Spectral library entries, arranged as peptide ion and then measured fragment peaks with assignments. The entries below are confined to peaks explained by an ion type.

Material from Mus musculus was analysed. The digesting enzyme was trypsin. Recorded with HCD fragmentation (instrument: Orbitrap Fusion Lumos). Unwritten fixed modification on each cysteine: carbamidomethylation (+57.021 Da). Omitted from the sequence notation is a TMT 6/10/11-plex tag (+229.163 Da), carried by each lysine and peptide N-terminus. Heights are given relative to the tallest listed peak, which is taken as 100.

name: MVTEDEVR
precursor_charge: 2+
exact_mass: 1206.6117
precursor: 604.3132
peak_mz: [158.0924,173.1285,175.1189,183.1127,201.1235,229.1185,230.1702,245.0768,257.1609,274.1875,333.2159,346.1247,361.2109,385.2194,403.2302,432.2843,460.2793,475.1678,518.2575,543.3170,561.3265,595.3086,662.3746,690.3693,748.3472,787.3860,805.3959,847.4155,906.4436,916.4260,934.4381,1033.4980]
y: [14,3,47,4,6,2,50,9,9,72,14,5,32,5,40,7,20,4,11,4,16,4,6,22,12,4,100,24,22,4,64,5]
annotation: ["y1-NH3","VT-CO internal","y1","VT-H2O internal","VT internal","EV internal","cleaved tag","ED internal","y2-NH3","y2","a1","TED internal","b1","y3-H2O","y3","a2","b2","TEDE internal","y4","b3-H2O","b3","precursor-H2O++","a4","b4","y6","b5-H2O","b5","y7","a6","b6-H2O","b6","b7"]
Posterior probability: 0.99

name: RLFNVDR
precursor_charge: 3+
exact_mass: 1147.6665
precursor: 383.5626
peak_mz: [120.0808,158.0924,175.1189,193.6394,230.1702,262.1188,273.1196,290.1461,323.7157,372.2240,380.7375,386.2715,389.2149,482.3293,486.2312,487.7860,503.2576,629.3973,633.2991,646.4241,650.3259,743.4406,760.4662,763.4099]
y: [100,14,85,22,16,9,18,22,5,3,25,3,16,49,21,6,24,16,7,3,21,9,8,17]
annotation: ["imm(F)","y1-NH3","y1","b1++","cleaved tag","FN internal","y2-NH3","y2","b3++","b4-NH3++","b4++","b1","y3","b2-NH3","y4-NH3","b6++","y4","b3-NH3","y5-NH3","b3","y5","b4-NH3","b4","y6"]
Posterior probability: 0.99

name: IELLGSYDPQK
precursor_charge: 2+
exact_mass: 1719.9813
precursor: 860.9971
peak_mz: [136.0756,230.1701,243.1339,315.2596,343.2545,376.2760,444.3022,472.2972,487.3078,504.3348,557.3867,583.3768,584.3616,585.3813,601.3874,670.4706,698.4653,716.4144,755.4868,814.5237,824.5078,842.5186,851.9932,879.4775,966.5089,977.5860,987.5719,1005.5822,1023.5307,1102.5983,1120.6086,1136.6146,1249.6996,1345.7194,1378.7401]
y: [2,43,2,11,13,21,6,39,2,5,7,2,1,30,100,3,19,6,10,4,2,9,2,3,4,3,3,4,12,3,49,7,4,2,4]
annotation: ["imm(Y)","cleaved tag","EL internal","a1","b1","y1","a2","b2","y2-NH3","y2","a3","y3-H2O","y3-NH3","b3","y3","a4","b4","y4","b5","a6","b6-H2O","b6","precursor-H2O++","y5","y6","a7","b7-H2O","b7","y7","b8-H2O","b8","y8","y9","b10","y10"]
Posterior probability: 0.99